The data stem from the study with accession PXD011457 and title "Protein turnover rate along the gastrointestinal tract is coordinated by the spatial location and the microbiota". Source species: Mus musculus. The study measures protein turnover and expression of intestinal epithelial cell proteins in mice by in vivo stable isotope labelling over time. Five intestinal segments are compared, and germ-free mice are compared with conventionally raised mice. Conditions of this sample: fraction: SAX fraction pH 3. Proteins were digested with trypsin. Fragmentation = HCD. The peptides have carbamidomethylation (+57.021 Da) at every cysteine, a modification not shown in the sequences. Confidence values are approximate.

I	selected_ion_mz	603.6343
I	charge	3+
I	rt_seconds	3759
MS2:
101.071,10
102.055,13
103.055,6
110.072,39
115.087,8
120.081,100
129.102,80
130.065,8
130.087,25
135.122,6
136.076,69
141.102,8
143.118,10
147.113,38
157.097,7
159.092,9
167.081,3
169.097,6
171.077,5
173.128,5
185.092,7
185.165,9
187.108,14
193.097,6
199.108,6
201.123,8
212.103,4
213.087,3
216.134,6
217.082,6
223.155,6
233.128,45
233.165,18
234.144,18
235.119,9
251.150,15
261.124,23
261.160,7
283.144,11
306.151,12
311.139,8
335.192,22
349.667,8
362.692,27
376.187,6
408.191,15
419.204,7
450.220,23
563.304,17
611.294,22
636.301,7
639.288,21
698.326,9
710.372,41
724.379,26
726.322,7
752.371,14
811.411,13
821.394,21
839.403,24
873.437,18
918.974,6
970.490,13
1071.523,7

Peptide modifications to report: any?
Yes, it has deamidation on N12.

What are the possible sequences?
FDRGYISPYFIN(+0.98)TSK (prob. 99%)

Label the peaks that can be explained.
147.113: y1
234.144: y2
335.192: y3
450.220: y4
563.304: y5
710.372: y6
873.437: y7
970.490: y8
419.204: b3
639.288: b5
752.371: b6
839.403: b7
129.102: y1-H2O
130.087: y1-NH3
216.134: y2-H2O
311.139: b5-H2O++
821.394: b7-H2O
611.294: a5
724.379: a6
811.411: a7
157.097: int. SP-CO
167.081: int. SP-H2O
173.128: int. IS-CO
185.092: int. SP
201.123: int. IS
217.082: int. N(+0.98)T
233.128: int. PY-CO
233.165: int. FI-CO
261.124: int. PY
261.160: int. FI
376.187: int. FIN(+0.98)
408.191: int. PYF
636.301: int. PYFIN(+0.98)
120.081: imm F
136.076: imm Y